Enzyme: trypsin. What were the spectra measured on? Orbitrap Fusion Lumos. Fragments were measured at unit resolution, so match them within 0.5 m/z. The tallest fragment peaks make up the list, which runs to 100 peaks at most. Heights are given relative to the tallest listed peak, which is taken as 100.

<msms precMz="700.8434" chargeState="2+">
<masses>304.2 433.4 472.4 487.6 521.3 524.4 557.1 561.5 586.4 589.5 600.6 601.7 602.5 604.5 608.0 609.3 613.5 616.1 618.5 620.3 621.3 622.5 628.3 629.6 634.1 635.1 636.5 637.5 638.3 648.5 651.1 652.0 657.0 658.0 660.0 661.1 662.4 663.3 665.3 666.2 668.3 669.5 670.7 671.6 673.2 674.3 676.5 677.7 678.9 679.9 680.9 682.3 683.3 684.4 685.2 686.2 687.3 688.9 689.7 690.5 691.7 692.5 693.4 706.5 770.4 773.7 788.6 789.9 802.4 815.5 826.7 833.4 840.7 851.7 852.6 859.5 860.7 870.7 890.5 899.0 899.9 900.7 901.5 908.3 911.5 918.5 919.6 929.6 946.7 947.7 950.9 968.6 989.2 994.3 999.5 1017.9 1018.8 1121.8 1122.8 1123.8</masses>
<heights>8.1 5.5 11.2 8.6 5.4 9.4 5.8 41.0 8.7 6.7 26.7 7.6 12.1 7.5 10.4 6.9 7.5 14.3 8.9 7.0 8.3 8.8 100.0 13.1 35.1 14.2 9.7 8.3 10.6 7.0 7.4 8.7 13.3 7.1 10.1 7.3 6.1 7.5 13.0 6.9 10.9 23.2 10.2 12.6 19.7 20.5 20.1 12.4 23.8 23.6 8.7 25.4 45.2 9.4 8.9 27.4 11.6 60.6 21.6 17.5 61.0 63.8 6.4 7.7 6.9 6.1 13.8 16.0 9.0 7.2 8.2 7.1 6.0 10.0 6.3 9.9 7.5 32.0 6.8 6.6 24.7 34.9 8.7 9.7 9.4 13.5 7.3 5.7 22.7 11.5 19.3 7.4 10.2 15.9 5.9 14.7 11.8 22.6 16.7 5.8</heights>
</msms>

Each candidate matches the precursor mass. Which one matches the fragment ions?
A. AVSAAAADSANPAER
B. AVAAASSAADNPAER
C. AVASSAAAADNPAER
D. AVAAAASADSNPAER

The answer is AVAAAASADSNPAER, option D.

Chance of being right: 0.99
Labelled peaks:
precursor-H2O++ 691.7
y6 673.2
y4 472.4
y8 859.5
b11-H2O 911.5
y5 586.4
y2 304.2
b8 613.5
b10 815.5
y7-H2O 770.4
y10-H2O 999.5